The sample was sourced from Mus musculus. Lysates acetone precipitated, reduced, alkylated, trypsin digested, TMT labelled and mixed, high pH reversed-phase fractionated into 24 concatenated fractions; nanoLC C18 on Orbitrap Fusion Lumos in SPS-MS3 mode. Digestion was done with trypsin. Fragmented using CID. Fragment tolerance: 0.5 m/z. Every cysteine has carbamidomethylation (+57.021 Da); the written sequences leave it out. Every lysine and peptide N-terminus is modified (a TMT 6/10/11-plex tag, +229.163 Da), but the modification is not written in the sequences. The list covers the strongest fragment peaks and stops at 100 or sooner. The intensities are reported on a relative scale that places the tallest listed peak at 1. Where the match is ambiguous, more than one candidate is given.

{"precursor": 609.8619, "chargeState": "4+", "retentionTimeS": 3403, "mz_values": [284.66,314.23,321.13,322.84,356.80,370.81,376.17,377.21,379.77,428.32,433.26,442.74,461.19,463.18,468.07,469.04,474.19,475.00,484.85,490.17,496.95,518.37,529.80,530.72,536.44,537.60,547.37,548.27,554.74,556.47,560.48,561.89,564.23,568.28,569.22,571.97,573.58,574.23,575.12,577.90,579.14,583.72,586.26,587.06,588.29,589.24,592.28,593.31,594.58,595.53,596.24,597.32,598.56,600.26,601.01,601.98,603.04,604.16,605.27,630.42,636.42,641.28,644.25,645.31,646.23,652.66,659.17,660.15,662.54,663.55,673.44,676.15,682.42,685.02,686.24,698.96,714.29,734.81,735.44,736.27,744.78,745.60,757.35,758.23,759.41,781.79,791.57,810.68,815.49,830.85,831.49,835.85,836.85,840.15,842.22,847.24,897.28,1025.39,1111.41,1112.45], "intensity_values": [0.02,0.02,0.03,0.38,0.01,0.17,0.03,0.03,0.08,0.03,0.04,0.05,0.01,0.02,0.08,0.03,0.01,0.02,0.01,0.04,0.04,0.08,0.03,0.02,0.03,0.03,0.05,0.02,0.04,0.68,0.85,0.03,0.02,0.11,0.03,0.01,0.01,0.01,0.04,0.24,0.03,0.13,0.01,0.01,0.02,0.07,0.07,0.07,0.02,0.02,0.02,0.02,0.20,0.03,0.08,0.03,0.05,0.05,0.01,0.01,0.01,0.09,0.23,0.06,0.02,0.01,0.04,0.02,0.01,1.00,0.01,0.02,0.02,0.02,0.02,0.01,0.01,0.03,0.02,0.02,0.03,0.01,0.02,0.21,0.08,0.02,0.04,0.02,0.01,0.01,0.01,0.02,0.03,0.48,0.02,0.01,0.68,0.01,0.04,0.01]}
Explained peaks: [(376.17, "y1 +K"), (644.25, "y4 +PNG"), (322.84, "y4^2"), (757.35, "y5 +I"), (1111.41, "y8 +PPC"), (556.47, "y8^2"), (734.81, "y9^2 +K"), (791.57, "y10^2 +I"), (840.15, "y11^2 +P"), (560.48, "y11^3"), (659.17, "b5"), (758.23, "b6 +V"), (663.55, "b9^2 +PIK"), (897.28, "b13^2"), (641.28, "b5-H2O"), (645.31, "y4 M+1"), (660.15, "b5 M+1"), (759.41, "b6 M+1"), (1112.45, "y8 M+1")]
ID: SGSPTVPIKPPCIPNGK [confident, 99%]
Modifications: only the fixed ones | Formula: C101[13C]12H189N24[15N]3O29S | Share of listed intensity explained: 63% | Bonds covered: 8 of 16 | From protein: Calcium/calmodulin-dependent protein kinase type II subunit delta (Camk2d, Q6PHZ2) | Position in protein: 470-486 | Species: Mus musculus | Observed mass: 2435.418 Da | Residues whose order the peaks leave open: S1-T5, P10-C12, P14-G16